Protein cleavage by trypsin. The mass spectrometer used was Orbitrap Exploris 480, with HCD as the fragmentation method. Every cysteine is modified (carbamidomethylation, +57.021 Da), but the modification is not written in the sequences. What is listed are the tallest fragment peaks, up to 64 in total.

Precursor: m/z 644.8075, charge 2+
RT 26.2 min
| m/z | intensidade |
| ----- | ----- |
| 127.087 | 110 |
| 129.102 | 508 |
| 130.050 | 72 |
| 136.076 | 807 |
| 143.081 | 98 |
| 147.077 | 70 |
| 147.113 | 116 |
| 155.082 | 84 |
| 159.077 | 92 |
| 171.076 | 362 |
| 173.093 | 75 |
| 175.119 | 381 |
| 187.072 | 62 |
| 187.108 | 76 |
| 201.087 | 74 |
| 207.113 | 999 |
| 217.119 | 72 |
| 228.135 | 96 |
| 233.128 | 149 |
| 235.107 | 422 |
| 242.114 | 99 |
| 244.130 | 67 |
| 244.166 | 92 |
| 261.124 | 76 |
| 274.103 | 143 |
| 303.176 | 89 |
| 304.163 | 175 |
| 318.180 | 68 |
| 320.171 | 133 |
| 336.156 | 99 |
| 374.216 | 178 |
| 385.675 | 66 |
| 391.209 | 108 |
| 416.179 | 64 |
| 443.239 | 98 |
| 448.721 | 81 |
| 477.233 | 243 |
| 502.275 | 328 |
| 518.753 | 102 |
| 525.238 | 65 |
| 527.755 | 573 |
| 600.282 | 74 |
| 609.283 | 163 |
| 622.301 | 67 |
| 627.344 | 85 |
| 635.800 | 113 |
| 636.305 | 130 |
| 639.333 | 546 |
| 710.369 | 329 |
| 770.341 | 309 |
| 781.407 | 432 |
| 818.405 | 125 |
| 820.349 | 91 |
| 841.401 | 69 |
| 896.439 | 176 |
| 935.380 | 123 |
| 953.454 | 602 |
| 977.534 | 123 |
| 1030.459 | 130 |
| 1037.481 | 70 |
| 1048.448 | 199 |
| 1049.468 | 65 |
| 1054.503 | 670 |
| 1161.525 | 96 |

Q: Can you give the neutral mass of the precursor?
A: 1287.600 Da. Working: subtract the proton mass 1.00728 from the m/z, then multiply by 2.

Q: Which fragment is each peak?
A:
m/z 175.12: y1 +R
m/z 303.18: y2 +Q
m/z 374.22: y3 +A
m/z 502.28: y4 +Q
m/z 639.33: y5 +H
m/z 710.37: y6 +A
m/z 781.41: y7 +A
m/z 391.21: y7²⁺
m/z 896.44: y8 +D
m/z 448.72: y8²⁺
m/z 953.45: y9 +G
m/z 477.23: y9²⁺
m/z 1054.50: y10 +T
m/z 527.76: y10²⁺
m/z 609.28: y11²⁺ +Y
m/z 235.11: b2 +AY
m/z 336.16: b3 +T
m/z 622.30: y5-NH3
m/z 1037.48: y10-NH3
m/z 518.75: y10-H2O²⁺
m/z 600.28: y11-H2O²⁺
m/z 207.11: a2
m/z 635.80: precursor-H2O²⁺
m/z 143.08: internal-AA
m/z 159.08: internal-TG
m/z 187.07: internal-DA
m/z 274.10: internal-TGD
m/z 136.08: Y immonium
m/z 636.31: precursor-H2O²⁺ M+1

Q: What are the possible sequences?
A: AYTGDAAHQAQR (prob. 99%)

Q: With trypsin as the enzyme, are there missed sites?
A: The peptide contains none.

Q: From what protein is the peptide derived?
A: Alanine--tRNA ligase (ALA1, A0ABP0ANR3, Sporothrix eucalyptigena), residues 750 to 761.

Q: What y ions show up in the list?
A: y1, y2, y3, y4, y5, y6, y7, y8, y9, y10 and y11.

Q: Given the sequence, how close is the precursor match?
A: Theoretical m/z 644.8051; mass error +3.7 ppm.